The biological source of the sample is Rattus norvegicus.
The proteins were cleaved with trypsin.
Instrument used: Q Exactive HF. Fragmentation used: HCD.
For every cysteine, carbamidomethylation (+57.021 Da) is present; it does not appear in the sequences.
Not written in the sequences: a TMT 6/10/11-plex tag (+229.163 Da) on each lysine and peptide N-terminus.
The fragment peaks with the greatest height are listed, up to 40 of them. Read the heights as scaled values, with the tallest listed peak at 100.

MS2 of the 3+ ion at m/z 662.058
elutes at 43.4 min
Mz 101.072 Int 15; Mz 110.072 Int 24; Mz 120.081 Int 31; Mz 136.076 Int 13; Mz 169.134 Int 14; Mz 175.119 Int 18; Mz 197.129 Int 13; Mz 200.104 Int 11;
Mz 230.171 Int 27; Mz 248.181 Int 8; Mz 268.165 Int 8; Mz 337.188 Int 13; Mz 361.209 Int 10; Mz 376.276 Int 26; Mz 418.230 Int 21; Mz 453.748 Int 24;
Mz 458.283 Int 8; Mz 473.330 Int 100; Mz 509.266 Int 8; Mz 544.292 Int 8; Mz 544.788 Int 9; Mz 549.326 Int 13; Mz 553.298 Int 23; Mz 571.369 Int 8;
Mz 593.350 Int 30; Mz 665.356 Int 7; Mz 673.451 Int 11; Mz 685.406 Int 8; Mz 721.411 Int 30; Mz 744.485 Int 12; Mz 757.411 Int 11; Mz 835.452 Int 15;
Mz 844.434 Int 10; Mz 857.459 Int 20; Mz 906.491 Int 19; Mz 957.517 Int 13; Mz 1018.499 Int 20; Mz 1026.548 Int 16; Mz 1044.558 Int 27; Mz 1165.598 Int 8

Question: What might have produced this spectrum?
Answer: QQGVDSLSPVASLPK, confident, 99%

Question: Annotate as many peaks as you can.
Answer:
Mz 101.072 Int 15 imm Q; Mz 110.072 Int 24 unassigned; Mz 120.081 Int 31 unassigned; Mz 136.076 Int 13 unassigned; Mz 169.134 Int 14 unassigned; Mz 175.119 Int 18 unassigned; Mz 197.129 Int 13 unassigned; Mz 200.104 Int 11 unassigned;
Mz 230.171 Int 27 whole tag; Mz 248.181 Int 8 unassigned; Mz 268.165 Int 8 PVA internal; Mz 337.188 Int 13 unassigned; Mz 361.209 Int 10 unassigned; Mz 376.276 Int 26 y1; Mz 418.230 Int 21 unassigned; Mz 453.748 Int 24 unassigned;
Mz 458.283 Int 8 unassigned; Mz 473.330 Int 100 y2; Mz 509.266 Int 8 unassigned; Mz 544.292 Int 8 unassigned; Mz 544.788 Int 9 unassigned; Mz 549.326 Int 13 unassigned; Mz 553.298 Int 23 unassigned; Mz 571.369 Int 8 unassigned;
Mz 593.350 Int 30 unassigned; Mz 665.356 Int 7 unassigned; Mz 673.451 Int 11 y4; Mz 685.406 Int 8 unassigned; Mz 721.411 Int 30 unassigned; Mz 744.485 Int 12 y5; Mz 757.411 Int 11 b5; Mz 835.452 Int 15 unassigned;
Mz 844.434 Int 10 b6; Mz 857.459 Int 20 unassigned; Mz 906.491 Int 19 unassigned; Mz 957.517 Int 13 b7; Mz 1018.499 Int 20 unassigned; Mz 1026.548 Int 16 b8-H2O; Mz 1044.558 Int 27 b8; Mz 1165.598 Int 8 unassigned

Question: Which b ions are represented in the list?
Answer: b5, b6, b7 and b8.

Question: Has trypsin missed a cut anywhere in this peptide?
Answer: The peptide contains none.

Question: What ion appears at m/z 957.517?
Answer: That peak, m/z 957.517, is b7: the first 7 residues (QQGVDSL), charge 1+.

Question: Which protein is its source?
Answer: Zinc finger MYM-type containing 2 (Zmym2, A0ABK0L8Q0), residues 344 to 358 (not unique: other genes encoding it, 1).